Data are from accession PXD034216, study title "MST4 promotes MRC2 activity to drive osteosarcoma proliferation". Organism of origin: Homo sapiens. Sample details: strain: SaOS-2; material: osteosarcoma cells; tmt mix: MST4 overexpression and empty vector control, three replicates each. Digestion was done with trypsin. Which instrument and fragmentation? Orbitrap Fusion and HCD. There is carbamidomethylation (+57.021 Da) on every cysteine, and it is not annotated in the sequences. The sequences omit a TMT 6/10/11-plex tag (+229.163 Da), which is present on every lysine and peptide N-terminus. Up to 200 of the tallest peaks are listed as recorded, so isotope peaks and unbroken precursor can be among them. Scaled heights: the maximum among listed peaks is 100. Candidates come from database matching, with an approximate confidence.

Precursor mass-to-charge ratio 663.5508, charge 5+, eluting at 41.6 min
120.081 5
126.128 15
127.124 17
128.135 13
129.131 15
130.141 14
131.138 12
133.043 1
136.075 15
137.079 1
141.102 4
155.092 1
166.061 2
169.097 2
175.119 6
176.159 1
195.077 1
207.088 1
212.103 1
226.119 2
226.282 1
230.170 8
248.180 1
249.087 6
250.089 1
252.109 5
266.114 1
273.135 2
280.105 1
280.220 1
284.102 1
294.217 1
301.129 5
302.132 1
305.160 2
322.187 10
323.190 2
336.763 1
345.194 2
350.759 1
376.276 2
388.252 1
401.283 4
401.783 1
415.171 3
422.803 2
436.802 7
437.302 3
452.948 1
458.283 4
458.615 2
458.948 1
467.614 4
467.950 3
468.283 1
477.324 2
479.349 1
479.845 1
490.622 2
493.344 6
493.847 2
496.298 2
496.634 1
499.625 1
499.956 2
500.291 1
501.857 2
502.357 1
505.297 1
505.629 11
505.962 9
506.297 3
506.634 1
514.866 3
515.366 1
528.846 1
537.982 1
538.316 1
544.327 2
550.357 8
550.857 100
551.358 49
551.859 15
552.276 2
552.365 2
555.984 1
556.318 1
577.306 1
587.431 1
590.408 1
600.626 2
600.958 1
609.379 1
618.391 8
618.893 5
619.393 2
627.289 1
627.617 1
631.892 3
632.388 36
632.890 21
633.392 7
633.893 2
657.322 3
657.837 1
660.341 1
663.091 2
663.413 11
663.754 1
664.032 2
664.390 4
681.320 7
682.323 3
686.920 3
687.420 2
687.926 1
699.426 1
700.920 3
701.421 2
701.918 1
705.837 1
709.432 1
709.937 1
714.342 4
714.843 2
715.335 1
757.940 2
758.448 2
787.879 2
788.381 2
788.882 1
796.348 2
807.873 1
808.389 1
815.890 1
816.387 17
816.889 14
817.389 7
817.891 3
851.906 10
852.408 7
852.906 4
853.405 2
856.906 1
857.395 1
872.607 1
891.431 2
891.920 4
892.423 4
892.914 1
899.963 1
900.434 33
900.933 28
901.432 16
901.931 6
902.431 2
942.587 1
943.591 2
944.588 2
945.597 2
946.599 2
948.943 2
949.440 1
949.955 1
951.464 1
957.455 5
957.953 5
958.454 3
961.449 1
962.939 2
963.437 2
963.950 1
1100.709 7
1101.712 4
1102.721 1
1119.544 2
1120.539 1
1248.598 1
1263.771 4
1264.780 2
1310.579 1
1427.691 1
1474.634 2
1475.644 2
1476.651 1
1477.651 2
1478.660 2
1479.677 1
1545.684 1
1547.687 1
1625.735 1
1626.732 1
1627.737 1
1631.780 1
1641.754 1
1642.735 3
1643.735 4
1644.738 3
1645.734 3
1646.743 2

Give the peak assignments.
175.119 (y_1), 322.187 (y_2), 226.119 (y_3++), 552.276 (y_4), 681.320 (y_5), 796.348 (y_6), 577.306 (y_7++), 657.322 (y_8++), 714.342 (y_9++), 787.879 (y_10++), 1631.780 (y_11), 816.387 (y_11++), 851.906 (y_12++), 900.434 (y_13++), 600.626 (y_13+++), 957.455 (y_14++), 587.431 (b_1), 294.217 (b_1++), 350.759 (b_2++), 401.283 (b_3++), 436.802 (b_4++), 493.344 (b_5++), 1100.709 (b_6), 550.857 (b_6++), 1263.771 (b_7), 632.388 (b_7++), 700.920 (b_8++), 467.614 (b_8+++), 757.940 (b_9++), 505.629 (b_9+++), 537.982 (b_10+++), 305.160 (y_2-NH3), 807.873 (y_11-NH3++), 891.431 (y_13-H2O++), 891.920 (y_13-NH3++), 948.943 (y_14-NH3++), 141.102 (PA-CO internal), 169.097 (PA internal), 212.103 (NP internal), 252.109 (HN internal), 273.135 (YH-CO internal), 301.129 (YH internal), 415.171 (YHN internal), 120.081 (imm. F), 133.043 (imm. C(cam)), 136.075 (imm. Y), 230.170 (intact tag), 126.128 (tag reporter), 127.124 (tag reporter), 128.135 (tag reporter), 129.131 (tag reporter), 130.141 (tag reporter), 131.138 (tag reporter), 137.079 (imm. Y isotope), 302.132 (YH internal isotope), 323.190 (y_2 isotope), 401.783 (b_3++ isotope), 437.302 (b_4++ isotope), 467.950 (b_8+++ isotope), 468.283 (b_8+++ 2nd isotope), 493.847 (b_5++ isotope), 505.962 (b_9+++ isotope), 506.297 (b_9+++ 2nd isotope), 506.634 (b_9+++ 3rd isotope), 538.316 (b_10+++ isotope), 551.358 (b_6++ isotope), 551.859 (b_6++ 2nd isotope), 552.365 (b_6++ 3rd isotope), 600.958 (y_13+++ isotope), 632.890 (b_7++ isotope), 633.392 (b_7++ 2nd isotope), 633.893 (b_7++ 3rd isotope), 682.323 (y_5 isotope), 701.421 (b_8++ isotope), 701.918 (b_8++ 2nd isotope), 714.843 (y_9++ isotope), 758.448 (b_9++ isotope), 788.381 (y_10++ isotope), 788.882 (y_10++ 2nd isotope), 816.889 (y_11++ isotope), 817.389 (y_11++ 2nd isotope), 817.891 (y_11++ 3rd isotope), 852.408 (y_12++ isotope), 852.906 (y_12++ 2nd isotope), 853.405 (y_12++ 3rd isotope), 892.423 (y_13-NH3++ isotope), 900.933 (y_13++ isotope), 901.432 (y_13++ 2nd isotope), 901.931 (y_13++ 3rd isotope), 949.440 (y_14-NH3++ isotope), 957.953 (y_14++ isotope), 958.454 (y_14++ 2nd isotope), 1101.712 (b_6 isotope), 1102.721 (b_6 2nd isotope), 1264.780 (b_7 isotope)

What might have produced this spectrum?
KLTALDYHNPAGFNCKDETEFR (0.99)